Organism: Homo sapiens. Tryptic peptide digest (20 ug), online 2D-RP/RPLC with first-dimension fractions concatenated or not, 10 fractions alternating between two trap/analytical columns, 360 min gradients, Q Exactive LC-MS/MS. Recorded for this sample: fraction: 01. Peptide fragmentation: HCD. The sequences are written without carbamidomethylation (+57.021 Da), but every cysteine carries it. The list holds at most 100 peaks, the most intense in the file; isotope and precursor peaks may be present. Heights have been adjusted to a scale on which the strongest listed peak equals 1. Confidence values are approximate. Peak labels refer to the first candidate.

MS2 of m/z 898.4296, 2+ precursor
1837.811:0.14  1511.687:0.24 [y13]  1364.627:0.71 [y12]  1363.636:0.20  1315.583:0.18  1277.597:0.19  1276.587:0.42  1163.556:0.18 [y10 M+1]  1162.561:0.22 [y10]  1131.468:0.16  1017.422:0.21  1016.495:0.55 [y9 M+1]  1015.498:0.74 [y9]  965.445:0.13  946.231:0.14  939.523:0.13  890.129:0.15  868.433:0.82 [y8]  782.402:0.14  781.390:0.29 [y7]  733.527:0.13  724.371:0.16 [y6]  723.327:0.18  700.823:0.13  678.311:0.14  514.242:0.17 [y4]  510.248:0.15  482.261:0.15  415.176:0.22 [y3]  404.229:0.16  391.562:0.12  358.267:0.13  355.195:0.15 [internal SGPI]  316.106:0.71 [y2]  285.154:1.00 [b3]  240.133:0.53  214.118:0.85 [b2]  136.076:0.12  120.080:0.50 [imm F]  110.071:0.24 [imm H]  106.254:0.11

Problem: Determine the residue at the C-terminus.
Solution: It is cysteine (C).

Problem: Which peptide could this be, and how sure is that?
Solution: VNAFSN[Deamidated]FFSGPIVVHC 98%

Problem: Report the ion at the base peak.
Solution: Peak m/z 285.154 -> b3: the first 3 residues (VNA), charge 1+.

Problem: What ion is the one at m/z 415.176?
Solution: At m/z 415.176 the ion is y3, which denotes the last 3 residues (VHC), charge 1+.